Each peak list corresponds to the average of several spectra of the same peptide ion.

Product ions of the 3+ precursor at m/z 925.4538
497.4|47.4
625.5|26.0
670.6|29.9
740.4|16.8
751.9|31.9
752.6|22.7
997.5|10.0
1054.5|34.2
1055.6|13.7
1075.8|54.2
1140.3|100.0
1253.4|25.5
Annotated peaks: y4 = 497.4; y5 = 625.5; b11-H2O^2 = 670.6; y6 = 740.4; b12-H2O^2 = 751.9; y9 or b8 = 997.5; y10 = 1054.5; y10 isotope = 1055.6; b19^2 = 1075.8
Match: [+304.2054]-ATPGHTAGC[+57.0215]VTYVTGEGADQPQPR
Confidence: weak, 60%
Close rivals: nothing close

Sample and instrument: This sample is of Arabidopsis thaliana origin. Precursors were fragmented using CID. Expect fragment mass errors of up to 0.5 m/z.